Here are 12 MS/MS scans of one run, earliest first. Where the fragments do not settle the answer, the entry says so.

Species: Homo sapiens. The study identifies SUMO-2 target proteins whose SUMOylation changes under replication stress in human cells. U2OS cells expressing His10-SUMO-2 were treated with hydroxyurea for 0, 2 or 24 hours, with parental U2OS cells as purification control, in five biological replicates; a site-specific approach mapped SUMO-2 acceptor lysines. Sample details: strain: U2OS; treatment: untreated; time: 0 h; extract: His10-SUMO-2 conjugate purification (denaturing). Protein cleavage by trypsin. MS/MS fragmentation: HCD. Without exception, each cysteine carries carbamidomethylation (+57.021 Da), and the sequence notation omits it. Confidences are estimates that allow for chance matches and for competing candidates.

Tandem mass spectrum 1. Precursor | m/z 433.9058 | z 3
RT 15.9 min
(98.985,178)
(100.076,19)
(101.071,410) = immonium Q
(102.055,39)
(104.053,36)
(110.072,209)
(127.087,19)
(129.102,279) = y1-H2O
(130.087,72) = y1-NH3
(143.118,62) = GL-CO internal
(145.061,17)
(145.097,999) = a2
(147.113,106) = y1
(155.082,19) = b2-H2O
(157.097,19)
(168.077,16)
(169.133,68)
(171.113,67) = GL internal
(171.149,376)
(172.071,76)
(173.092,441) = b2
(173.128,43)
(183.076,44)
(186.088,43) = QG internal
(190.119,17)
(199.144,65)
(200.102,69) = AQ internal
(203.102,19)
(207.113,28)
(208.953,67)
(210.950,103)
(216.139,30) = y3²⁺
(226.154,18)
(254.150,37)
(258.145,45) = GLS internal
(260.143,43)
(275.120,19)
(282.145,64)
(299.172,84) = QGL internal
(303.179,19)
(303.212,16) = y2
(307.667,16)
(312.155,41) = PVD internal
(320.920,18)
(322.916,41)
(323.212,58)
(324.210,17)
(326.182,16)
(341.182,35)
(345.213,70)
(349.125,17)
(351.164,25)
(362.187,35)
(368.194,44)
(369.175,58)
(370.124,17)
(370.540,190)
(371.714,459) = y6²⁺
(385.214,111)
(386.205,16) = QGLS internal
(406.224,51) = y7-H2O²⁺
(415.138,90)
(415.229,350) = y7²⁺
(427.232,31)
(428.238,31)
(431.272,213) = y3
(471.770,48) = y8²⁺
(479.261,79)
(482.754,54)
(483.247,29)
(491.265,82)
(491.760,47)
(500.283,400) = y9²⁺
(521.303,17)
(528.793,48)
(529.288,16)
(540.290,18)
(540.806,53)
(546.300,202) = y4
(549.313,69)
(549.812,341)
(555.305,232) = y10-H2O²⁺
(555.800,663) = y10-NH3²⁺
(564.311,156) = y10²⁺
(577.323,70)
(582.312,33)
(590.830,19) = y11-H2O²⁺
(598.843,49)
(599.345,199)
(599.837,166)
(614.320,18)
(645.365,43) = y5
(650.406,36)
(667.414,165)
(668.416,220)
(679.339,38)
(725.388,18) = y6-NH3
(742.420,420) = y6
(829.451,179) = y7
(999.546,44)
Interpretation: TAQGLSPVDQRK
Match confidence: 99%
Theoretical neutral mass: 1298.6943 Da
Error: +1.0 ppm
Cleavages seen: 10 of 11

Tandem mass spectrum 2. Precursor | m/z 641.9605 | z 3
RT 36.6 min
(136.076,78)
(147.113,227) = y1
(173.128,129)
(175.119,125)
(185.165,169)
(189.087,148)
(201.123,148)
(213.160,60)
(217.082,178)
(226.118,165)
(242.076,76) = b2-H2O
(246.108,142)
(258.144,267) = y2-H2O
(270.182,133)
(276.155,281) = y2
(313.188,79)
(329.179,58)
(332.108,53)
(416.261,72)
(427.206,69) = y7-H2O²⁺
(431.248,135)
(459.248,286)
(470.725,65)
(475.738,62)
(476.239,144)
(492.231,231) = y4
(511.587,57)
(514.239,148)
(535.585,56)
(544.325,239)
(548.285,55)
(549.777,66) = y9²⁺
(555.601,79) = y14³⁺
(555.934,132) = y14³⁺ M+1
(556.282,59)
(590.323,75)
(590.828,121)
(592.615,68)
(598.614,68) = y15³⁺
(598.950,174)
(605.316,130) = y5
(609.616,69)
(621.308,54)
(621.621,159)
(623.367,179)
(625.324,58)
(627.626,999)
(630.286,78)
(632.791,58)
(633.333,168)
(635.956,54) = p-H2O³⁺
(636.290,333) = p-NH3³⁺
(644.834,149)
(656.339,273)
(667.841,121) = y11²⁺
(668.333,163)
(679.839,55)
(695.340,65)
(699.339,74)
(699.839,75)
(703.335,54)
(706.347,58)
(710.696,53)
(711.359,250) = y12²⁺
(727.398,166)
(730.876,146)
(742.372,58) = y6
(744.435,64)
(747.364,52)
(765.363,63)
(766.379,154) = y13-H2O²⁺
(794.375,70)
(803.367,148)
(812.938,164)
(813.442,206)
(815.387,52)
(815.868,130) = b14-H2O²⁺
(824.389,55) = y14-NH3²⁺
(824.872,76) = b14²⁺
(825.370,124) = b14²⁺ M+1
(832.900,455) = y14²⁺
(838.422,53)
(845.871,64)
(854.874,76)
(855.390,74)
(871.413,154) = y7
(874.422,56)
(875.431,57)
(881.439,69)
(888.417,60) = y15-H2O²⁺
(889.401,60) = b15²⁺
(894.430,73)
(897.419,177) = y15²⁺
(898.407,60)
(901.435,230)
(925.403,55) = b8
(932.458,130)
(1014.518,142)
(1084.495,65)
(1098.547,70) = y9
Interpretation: (carb)-SEDQSHVVQEHLSEEK
Match confidence: 99%
Theoretical neutral mass: 1922.8606 Da
Error: -0.5 ppm
Cleavages seen: 12 of 15

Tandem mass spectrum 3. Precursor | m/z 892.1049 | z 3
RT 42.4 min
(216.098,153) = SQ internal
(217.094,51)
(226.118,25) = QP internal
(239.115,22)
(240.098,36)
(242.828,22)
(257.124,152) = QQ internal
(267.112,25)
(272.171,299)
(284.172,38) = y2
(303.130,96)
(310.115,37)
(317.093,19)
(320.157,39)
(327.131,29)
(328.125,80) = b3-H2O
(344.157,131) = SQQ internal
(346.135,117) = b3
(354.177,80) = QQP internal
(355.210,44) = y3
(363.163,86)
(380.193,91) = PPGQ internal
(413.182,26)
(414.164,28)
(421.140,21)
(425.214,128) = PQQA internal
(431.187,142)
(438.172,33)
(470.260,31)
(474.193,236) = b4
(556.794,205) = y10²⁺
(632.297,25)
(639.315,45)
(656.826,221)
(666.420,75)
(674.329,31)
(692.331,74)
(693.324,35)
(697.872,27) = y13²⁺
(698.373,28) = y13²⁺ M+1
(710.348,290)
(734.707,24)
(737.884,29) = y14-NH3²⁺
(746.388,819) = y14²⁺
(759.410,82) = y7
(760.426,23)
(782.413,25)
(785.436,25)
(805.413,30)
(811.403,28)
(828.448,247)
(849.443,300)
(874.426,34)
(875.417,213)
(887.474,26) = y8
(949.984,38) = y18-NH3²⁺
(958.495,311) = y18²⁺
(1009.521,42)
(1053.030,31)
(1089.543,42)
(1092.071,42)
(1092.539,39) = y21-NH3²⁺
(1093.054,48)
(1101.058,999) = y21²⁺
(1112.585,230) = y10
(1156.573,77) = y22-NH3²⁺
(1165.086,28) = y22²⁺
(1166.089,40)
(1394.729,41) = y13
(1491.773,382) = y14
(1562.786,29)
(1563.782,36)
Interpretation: (carb)-SSQQPSTPQQAPPGQPQQGTFVAHK
Match confidence: 90%
Theoretical neutral mass: 2673.2895 Da
Error: +1.2 ppm
Cleavages seen: 10 of 24

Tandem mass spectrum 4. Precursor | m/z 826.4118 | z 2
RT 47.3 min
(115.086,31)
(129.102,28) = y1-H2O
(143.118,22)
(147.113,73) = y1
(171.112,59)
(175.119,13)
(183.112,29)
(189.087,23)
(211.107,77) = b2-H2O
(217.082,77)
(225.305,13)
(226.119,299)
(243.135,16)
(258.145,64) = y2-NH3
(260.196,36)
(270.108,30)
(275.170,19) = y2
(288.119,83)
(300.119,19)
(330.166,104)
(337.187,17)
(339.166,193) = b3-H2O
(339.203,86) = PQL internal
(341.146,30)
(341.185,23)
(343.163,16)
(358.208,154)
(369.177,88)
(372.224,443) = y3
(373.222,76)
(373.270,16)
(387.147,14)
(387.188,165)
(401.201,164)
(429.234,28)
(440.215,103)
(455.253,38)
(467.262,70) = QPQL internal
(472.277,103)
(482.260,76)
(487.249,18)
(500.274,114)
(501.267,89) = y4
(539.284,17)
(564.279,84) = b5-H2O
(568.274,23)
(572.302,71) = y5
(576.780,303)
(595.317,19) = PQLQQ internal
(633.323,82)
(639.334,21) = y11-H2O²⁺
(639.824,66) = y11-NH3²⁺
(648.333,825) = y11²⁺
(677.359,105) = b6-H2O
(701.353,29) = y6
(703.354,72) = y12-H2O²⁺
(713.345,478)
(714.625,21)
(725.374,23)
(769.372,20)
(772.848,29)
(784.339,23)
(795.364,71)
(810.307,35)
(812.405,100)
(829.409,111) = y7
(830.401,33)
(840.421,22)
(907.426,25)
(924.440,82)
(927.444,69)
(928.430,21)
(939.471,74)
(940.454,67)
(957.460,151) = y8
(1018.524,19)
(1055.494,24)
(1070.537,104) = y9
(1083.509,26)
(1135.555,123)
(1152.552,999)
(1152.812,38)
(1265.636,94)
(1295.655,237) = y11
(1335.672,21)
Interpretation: Q(deam)VQPQLQQEAEPQK
Match confidence: 75%
Alternatives: QVQ(deam)PQLQQEAEPQK 15%
Positional isomers that this scan does not fully resolve.
Looks chimeric with: VASELPQDVPEEPNK, 2+, precursor 826.41. Ions: b2 (171.112); y3 (358.208); b4 (387.188); y4 (487.249); b5 (500.274); y6 (713.345); y8 (927.444); b9 (939.471); y9 (1055.494); y10 (1152.552); y11 (1265.636)

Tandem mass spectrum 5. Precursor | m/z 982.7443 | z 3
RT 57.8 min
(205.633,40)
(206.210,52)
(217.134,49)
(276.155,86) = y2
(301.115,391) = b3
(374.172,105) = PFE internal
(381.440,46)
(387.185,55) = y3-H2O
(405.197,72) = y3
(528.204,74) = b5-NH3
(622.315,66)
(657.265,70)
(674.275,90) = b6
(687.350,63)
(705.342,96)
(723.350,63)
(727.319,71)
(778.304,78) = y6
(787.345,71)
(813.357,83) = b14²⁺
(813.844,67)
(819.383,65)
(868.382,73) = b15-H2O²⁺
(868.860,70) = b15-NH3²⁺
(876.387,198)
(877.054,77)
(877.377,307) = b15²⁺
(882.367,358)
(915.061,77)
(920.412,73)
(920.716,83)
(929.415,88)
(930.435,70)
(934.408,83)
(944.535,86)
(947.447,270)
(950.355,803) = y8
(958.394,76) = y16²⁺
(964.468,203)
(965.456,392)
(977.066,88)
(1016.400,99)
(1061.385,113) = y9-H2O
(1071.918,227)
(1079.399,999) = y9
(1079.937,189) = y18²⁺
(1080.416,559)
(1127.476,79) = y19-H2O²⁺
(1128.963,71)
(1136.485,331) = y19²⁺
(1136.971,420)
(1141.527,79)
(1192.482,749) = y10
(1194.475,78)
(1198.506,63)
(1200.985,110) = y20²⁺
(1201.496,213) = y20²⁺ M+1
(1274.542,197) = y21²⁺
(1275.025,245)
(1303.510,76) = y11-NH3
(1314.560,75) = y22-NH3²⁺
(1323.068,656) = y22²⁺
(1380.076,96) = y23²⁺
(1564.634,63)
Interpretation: GENPFEIQDHSQDQQIEGDEEDEEK selected as M+1
Match confidence: 90%
Theoretical neutral mass: 2944.2119 Da
Cleavages seen: 14 of 24

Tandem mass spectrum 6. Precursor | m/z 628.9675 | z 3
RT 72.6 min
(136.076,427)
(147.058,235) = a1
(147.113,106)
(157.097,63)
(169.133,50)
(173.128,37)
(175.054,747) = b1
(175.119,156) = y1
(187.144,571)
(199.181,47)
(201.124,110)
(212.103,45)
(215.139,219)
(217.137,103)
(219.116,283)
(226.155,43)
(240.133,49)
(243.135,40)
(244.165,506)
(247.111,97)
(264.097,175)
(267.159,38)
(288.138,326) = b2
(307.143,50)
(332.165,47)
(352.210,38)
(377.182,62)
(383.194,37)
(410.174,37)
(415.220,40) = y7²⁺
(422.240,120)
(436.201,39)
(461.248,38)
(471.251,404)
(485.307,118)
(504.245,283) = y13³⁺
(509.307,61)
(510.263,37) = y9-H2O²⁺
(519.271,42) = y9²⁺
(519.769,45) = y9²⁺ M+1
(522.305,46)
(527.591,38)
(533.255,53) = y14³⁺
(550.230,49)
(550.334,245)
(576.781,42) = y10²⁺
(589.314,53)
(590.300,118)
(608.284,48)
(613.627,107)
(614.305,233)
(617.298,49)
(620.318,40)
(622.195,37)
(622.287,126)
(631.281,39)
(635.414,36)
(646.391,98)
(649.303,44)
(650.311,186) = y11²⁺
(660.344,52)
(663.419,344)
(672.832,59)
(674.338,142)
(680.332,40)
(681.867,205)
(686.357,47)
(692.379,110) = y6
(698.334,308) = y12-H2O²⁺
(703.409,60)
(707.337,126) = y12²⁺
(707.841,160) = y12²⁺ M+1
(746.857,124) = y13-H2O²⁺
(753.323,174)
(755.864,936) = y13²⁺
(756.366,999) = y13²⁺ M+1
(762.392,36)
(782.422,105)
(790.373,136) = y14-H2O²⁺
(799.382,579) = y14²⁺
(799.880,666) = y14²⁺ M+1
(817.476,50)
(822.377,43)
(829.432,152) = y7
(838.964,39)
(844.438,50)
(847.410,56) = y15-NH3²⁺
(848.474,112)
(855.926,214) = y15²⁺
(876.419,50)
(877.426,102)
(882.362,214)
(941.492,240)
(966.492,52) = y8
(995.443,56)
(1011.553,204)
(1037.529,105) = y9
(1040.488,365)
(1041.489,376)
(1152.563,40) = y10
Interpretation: (carb)-MLSPNFDAHHTAMLTR
Match confidence: 99%
Theoretical neutral mass: 1883.8771 Da
Error: +1.9 ppm
Cleavages seen: 11 of 15

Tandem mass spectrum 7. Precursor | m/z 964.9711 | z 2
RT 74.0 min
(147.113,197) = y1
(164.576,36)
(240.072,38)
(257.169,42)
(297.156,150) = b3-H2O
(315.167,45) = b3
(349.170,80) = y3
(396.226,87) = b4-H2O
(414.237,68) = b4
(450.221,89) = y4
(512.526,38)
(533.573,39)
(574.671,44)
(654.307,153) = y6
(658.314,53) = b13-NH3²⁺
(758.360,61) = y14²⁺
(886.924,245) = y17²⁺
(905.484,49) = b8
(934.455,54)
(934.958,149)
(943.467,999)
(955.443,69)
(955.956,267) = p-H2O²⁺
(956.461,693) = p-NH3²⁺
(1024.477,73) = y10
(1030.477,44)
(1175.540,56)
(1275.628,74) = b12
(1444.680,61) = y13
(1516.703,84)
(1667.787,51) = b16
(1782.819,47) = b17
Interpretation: (carb)-LGTVATYRGPSEGFTSDK
Match confidence: 99%
Theoretical neutral mass: 1927.9276 Da
Error: +0.0 ppm
Cleavages seen: 10 of 17

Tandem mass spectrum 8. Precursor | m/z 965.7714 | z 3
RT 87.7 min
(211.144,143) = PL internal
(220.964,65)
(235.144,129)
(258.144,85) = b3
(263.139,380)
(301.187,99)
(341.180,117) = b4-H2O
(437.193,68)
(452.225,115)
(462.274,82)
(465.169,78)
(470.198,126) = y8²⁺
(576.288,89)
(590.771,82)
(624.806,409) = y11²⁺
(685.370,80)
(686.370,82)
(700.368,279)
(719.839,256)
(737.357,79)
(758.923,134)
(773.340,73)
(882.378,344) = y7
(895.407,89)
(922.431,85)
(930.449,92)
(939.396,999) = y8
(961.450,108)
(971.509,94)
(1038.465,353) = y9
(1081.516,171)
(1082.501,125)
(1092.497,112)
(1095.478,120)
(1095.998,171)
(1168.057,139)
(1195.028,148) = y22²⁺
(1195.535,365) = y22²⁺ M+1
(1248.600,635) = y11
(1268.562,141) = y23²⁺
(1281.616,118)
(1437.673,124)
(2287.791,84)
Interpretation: LGSTFSLDTSMSMNSSPLVGPECDHPK selected as M+1
Match confidence: 90%
Theoretical neutral mass: 2893.2932 Da
Cleavages seen: 7 of 26

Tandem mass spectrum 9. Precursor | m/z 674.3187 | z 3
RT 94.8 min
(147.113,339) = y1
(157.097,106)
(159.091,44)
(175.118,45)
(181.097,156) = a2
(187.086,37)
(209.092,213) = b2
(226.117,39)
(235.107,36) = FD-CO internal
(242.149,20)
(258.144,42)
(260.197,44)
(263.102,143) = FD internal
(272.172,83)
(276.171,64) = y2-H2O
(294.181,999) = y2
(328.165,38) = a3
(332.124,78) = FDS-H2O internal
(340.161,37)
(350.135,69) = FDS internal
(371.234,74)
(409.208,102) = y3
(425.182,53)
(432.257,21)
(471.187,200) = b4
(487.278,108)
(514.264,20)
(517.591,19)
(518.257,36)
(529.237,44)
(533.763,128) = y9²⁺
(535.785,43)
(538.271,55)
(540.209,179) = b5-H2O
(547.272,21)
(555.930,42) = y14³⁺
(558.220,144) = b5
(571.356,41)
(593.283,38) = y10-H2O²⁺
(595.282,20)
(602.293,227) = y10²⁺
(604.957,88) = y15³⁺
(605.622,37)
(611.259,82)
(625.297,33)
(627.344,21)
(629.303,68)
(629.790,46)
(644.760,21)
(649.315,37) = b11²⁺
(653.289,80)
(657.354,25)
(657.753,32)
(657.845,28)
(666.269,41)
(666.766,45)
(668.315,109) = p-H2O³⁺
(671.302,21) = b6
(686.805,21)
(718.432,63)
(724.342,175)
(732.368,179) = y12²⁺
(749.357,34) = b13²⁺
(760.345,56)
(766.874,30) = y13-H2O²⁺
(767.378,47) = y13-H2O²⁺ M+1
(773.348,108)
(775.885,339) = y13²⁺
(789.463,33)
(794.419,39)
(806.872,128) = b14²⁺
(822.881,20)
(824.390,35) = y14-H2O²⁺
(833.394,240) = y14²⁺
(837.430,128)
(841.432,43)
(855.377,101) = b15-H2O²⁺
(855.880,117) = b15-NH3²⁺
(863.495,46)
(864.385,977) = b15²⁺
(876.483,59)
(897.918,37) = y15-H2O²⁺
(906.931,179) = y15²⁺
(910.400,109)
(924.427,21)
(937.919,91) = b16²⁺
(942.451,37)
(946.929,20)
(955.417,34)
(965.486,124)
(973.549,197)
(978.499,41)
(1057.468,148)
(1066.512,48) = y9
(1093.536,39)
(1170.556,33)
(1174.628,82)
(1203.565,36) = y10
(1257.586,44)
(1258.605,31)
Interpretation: (pyro)-QPFDSIFHSVRAEDDFK
Match confidence: 99%
Theoretical neutral mass: 2019.9327 Da
Error: +0.8 ppm
Cleavages seen: 12 of 16

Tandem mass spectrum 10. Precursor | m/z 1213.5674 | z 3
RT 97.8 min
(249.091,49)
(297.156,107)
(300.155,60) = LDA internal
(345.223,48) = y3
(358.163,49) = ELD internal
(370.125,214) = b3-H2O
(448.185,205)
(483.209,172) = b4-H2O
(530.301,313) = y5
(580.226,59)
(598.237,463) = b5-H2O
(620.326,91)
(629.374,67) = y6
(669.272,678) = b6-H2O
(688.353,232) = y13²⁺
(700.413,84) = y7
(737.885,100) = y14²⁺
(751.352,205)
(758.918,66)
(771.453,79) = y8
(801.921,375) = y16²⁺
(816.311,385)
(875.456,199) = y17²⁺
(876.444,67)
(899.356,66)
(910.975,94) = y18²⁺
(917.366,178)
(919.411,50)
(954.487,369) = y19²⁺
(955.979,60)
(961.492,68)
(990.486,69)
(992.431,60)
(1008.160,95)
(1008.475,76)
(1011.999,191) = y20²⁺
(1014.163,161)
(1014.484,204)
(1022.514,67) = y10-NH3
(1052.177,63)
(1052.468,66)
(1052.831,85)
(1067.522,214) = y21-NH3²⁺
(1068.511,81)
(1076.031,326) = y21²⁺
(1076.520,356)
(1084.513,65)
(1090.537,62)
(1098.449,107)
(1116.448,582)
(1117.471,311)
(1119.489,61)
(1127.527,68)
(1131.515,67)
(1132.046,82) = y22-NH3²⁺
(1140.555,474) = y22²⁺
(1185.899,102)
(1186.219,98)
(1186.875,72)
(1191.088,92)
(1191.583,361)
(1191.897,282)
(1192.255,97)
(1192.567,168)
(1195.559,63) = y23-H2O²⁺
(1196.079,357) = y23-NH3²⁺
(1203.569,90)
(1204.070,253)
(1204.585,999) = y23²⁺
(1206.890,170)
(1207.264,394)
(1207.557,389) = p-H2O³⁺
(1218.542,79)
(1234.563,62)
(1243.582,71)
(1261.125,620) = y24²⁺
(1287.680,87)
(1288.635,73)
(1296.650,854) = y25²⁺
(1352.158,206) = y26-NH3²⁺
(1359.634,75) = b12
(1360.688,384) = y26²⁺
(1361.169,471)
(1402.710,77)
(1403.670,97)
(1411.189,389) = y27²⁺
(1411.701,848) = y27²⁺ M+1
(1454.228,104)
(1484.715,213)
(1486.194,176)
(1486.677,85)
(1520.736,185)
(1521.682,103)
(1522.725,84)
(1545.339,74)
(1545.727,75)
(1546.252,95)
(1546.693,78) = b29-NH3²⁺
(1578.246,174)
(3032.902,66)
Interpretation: Q(deam)EELDAMTQALQEQDSAFGAVHAQMHAAVGQLGR
Match confidence: 95%
Theoretical neutral mass: 3637.6889 Da
Error: -2.4 ppm
Cleavages seen: 19 of 33

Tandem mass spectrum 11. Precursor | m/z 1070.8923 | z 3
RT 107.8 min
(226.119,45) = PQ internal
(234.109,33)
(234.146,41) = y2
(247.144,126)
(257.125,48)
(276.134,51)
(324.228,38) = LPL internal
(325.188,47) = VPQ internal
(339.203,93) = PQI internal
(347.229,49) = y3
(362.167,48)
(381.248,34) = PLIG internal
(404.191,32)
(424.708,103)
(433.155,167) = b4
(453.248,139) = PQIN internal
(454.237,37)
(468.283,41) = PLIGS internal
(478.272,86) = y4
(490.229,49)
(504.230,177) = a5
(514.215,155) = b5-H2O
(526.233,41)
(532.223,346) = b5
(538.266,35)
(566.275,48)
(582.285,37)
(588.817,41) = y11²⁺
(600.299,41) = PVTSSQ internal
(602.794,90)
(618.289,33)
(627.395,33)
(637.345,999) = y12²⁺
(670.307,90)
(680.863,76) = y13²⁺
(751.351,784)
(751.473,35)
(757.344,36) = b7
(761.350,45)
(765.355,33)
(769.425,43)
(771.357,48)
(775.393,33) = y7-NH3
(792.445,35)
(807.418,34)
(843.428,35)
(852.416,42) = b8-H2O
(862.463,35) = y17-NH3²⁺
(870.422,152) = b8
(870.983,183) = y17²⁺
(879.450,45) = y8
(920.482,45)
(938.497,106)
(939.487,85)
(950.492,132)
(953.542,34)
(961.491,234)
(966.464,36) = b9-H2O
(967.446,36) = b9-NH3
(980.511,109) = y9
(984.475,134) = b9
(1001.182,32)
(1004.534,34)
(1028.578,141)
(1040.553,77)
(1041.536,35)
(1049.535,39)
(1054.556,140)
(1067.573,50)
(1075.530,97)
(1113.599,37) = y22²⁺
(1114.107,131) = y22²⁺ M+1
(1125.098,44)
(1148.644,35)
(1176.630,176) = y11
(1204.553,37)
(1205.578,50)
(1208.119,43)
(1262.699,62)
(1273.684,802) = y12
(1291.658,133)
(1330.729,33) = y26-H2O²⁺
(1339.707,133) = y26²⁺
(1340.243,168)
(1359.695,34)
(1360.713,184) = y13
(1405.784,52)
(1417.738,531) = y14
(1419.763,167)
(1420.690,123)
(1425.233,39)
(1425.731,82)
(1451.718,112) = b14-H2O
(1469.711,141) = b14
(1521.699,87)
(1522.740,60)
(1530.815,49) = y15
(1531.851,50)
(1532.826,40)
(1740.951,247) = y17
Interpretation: TSEDVPQINPSTSLPLIGSPPVTSSQVMLSK selected as M+1
Match confidence: 90%
Theoretical neutral mass: 3208.6537 Da
Cleavages seen: 16 of 30

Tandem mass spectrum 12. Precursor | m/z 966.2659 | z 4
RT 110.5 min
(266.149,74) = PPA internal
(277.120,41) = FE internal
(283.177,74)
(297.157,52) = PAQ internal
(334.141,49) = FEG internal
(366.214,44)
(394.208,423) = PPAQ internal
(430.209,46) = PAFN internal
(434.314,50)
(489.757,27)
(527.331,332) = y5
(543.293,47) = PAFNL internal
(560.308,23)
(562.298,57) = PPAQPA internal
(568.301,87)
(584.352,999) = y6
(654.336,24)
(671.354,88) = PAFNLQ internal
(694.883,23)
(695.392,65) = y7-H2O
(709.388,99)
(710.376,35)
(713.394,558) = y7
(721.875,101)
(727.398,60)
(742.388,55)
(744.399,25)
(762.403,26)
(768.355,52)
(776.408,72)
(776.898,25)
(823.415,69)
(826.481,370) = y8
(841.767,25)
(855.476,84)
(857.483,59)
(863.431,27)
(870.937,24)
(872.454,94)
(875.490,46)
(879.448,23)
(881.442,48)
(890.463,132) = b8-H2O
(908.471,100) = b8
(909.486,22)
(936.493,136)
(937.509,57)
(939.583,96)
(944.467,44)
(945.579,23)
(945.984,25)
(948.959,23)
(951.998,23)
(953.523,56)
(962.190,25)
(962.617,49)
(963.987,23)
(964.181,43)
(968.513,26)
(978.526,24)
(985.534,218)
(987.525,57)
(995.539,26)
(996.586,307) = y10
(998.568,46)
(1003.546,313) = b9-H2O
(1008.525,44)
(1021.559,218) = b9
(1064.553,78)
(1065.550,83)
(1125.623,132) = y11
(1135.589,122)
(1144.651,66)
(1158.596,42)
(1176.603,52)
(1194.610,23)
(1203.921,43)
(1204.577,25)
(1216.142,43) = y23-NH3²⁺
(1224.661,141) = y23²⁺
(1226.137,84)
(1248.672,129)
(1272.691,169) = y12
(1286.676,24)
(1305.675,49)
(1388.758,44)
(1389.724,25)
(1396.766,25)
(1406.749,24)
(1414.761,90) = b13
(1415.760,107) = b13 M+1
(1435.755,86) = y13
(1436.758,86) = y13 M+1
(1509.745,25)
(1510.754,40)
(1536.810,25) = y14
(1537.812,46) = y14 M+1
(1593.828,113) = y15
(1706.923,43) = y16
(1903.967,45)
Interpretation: YLSLQTTTLPPAQPAFNLQALGTYFEGLLEGPALAR
Match confidence: 90%
Theoretical neutral mass: 3861.0353 Da
Error: -0.2 ppm
Cleavages seen: 14 of 35